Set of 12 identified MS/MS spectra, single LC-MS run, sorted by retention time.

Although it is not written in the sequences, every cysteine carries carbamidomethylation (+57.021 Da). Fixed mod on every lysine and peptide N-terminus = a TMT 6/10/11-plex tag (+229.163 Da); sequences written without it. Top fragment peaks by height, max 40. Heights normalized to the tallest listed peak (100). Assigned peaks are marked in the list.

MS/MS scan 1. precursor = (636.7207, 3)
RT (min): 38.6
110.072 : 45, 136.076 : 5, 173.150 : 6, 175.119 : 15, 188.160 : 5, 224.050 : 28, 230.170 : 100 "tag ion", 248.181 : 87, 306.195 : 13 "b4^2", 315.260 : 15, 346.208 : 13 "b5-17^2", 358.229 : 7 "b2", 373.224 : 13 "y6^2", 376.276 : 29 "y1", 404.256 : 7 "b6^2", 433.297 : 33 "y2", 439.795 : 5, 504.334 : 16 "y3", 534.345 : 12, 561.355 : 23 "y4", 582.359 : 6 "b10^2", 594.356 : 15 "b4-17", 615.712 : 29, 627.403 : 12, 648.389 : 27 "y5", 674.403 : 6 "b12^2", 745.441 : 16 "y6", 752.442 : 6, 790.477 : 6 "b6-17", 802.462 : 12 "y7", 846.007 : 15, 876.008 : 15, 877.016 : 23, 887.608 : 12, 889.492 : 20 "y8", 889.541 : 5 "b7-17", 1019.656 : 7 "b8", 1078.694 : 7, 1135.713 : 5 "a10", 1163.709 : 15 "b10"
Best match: AGPRPVVLSGPSGAGK (prob. 99%)
Precursor mass error: +2.3 ppm; Bonds covered: 11 of 15

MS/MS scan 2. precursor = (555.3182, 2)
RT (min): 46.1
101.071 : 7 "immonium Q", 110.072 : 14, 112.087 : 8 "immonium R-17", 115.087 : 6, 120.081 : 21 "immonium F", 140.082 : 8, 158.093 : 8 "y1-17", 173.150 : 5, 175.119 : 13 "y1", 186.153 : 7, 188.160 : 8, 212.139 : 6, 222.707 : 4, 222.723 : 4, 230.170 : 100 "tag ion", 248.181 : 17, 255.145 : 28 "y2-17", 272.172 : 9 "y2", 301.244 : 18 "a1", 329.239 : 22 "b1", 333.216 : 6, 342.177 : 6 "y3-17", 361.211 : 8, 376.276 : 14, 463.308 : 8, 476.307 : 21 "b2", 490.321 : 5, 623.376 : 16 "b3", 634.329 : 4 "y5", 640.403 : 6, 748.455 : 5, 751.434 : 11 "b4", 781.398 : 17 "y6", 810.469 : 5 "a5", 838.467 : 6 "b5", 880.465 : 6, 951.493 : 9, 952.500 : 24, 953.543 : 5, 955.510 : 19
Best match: VFFQSPR (prob. 99%)
Precursor mass error: -1.2 ppm; Bonds covered: 6 of 6

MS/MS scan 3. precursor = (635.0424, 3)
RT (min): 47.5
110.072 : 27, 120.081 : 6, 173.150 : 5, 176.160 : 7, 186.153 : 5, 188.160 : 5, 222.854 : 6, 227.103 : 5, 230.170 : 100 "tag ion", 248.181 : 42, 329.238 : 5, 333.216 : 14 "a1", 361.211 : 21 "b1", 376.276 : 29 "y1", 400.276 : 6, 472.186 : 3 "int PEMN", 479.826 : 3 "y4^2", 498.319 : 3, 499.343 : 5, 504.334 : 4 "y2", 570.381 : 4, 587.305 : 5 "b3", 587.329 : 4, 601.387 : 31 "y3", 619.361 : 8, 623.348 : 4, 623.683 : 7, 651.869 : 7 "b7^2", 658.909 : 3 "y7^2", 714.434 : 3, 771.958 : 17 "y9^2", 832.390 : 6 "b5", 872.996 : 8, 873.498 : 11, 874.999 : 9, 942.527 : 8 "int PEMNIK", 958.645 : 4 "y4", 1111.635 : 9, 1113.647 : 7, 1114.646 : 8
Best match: MPEMNIKPQK (prob. 99%)
Precursor mass error: +0.7 ppm; Bonds covered: 7 of 9

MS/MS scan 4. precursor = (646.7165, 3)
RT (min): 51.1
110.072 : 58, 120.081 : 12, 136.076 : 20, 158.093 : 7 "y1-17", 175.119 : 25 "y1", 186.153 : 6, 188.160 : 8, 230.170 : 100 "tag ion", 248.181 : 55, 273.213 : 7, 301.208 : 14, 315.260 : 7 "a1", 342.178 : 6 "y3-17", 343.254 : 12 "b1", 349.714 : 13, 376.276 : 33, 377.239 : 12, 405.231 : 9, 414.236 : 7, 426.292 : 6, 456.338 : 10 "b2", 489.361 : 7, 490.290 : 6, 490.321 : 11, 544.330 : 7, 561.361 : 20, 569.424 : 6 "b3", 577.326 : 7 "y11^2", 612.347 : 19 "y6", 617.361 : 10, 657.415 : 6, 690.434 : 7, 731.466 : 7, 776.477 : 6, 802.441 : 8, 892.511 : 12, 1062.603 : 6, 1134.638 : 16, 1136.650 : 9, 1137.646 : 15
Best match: LLISEGNTLRPGVPSR (prob. 90%)
Precursor mass error: +0.8 ppm; Bonds covered: 6 of 15

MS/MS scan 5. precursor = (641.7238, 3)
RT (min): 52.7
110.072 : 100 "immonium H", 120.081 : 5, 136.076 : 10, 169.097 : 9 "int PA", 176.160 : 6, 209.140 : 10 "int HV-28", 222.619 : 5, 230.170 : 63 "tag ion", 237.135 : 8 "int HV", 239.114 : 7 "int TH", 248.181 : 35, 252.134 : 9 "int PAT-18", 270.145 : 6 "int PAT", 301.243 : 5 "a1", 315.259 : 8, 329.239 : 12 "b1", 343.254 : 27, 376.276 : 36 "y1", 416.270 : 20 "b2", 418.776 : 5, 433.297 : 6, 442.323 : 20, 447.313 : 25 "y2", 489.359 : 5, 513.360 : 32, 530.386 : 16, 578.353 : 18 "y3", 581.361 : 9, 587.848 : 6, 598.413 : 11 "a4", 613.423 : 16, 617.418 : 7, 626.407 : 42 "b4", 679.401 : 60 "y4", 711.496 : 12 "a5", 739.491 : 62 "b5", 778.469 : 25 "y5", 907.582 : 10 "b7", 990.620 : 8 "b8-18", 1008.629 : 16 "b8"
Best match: VSPLLPATHVTMAK (prob. 99%)
Precursor mass error: +3.5 ppm; Bonds covered: 11 of 13

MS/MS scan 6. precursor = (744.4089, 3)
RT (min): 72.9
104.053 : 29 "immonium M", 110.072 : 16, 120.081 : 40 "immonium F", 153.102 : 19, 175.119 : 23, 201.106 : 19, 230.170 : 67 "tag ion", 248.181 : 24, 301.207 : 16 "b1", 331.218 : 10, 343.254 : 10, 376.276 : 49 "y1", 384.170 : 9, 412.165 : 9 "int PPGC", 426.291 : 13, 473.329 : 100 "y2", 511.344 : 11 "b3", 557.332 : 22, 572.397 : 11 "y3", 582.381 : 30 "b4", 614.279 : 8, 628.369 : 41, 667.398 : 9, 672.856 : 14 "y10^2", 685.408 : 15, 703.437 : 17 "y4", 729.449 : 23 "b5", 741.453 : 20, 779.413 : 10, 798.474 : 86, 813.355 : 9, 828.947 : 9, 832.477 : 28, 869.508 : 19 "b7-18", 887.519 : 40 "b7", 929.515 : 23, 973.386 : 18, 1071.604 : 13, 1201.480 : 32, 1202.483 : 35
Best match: APLAFASPPGCMVMVPK (prob. 99%)
Precursor mass error: -1.5 ppm; Bonds covered: 9 of 16

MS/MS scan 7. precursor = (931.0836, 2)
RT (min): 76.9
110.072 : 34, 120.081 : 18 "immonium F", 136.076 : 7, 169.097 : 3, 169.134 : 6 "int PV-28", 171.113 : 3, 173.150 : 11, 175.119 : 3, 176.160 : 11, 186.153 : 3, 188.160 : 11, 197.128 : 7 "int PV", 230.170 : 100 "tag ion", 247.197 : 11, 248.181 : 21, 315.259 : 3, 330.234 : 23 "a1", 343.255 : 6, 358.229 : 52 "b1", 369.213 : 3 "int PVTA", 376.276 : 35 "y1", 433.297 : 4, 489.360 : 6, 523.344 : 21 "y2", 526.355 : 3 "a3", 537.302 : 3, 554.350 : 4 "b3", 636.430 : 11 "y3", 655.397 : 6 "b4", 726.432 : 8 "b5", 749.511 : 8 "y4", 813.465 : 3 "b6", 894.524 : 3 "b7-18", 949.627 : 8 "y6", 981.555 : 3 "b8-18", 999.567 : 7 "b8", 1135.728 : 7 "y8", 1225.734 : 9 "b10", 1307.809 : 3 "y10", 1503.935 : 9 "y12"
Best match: QPVTASVSLLIFK (prob. 99%)
Precursor mass error: +2.0 ppm; Bonds covered: 11 of 12

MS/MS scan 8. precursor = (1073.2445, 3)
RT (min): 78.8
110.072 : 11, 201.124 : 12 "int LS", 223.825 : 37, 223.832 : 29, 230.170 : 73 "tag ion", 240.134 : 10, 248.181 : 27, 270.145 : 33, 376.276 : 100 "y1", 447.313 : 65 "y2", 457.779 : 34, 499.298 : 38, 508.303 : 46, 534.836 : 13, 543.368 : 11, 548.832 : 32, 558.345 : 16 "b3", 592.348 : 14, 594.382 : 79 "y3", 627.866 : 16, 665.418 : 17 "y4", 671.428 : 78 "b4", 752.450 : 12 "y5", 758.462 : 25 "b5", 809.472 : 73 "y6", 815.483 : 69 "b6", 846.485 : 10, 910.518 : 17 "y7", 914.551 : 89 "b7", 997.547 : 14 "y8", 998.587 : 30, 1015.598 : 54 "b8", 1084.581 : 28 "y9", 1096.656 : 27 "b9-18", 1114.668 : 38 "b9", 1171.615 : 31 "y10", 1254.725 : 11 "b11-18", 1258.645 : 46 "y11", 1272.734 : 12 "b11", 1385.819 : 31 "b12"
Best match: TNLLSGVTVSALSADTSLSSSSTGSAFAK (prob. 99%)
Precursor mass error: -0.4 ppm; Bonds covered: 20 of 28

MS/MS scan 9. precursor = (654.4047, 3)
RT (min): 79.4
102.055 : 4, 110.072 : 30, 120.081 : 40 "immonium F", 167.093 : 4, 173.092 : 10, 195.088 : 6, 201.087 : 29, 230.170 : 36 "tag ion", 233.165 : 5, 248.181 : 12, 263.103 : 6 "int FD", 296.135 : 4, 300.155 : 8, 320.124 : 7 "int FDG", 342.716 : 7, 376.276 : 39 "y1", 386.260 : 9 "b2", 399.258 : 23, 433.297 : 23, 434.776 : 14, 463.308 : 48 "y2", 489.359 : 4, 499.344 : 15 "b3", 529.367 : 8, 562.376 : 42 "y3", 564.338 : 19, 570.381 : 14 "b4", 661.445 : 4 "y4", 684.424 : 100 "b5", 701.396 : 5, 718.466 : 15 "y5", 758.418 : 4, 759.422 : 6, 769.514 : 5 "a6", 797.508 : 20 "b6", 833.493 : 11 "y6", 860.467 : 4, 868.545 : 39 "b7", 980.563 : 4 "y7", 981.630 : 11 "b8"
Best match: GVIANIALFDGVVSK (prob. 90%)
Precursor mass error: +8.1 ppm; Bonds covered: 13 of 14

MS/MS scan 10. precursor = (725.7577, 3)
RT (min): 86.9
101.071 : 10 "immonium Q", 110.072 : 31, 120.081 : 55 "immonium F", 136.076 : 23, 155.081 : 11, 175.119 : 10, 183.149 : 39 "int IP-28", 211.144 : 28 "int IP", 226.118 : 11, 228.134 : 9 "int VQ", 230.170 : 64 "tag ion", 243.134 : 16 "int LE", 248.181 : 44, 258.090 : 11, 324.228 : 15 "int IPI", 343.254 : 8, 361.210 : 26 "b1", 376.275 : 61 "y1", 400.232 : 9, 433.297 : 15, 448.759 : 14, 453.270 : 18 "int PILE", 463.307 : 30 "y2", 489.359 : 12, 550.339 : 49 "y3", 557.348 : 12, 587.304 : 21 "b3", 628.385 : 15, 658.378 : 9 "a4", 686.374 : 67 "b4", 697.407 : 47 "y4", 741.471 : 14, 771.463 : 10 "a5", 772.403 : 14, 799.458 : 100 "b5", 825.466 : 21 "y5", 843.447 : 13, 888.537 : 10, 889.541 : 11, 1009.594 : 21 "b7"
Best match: MPEVIPILEVQFSSK (prob. 99%)
Precursor mass error: +4.0 ppm; Bonds covered: 10 of 14

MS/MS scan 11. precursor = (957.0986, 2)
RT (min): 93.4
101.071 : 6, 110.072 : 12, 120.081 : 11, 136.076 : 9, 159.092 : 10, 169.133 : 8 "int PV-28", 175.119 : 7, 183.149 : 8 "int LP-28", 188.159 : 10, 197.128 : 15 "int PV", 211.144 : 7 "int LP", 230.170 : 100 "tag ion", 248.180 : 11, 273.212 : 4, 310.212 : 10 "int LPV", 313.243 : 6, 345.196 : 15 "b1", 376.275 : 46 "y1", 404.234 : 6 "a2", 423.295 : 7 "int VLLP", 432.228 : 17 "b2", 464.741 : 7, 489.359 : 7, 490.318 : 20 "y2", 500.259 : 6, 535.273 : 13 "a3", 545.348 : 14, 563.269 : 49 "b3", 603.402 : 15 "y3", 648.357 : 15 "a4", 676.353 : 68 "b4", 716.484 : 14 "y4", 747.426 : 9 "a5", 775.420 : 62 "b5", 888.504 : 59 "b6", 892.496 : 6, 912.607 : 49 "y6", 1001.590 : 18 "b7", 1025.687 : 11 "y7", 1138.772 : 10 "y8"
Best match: DSMLVLLPVLLNK (prob. 99%)
Precursor mass error: -0.5 ppm; Bonds covered: 11 of 12

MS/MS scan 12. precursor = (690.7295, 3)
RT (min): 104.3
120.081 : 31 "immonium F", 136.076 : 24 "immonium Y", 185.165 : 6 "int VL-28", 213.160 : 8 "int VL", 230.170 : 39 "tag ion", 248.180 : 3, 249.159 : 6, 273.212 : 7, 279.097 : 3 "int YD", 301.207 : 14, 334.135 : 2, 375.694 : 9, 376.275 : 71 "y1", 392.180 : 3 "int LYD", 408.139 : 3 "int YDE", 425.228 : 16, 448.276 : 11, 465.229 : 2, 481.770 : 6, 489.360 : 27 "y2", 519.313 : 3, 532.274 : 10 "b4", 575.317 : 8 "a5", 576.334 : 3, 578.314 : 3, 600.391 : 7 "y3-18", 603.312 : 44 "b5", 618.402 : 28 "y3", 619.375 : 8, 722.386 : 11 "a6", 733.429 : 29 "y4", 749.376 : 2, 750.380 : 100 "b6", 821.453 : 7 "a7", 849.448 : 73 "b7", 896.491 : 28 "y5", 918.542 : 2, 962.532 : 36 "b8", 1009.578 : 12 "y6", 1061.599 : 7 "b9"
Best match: GMGGAFVLVLYDEIK (prob. 99%)
Precursor mass error: +1.4 ppm; Bonds covered: 11 of 14

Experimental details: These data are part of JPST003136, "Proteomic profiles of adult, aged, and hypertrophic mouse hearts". The sample was obtained from Mus musculus. Sample details: strain: C57BL/6J; material: heart left ventricle. Digested with trypsin. MS instrument: Q Exactive | fragmentation: HCD.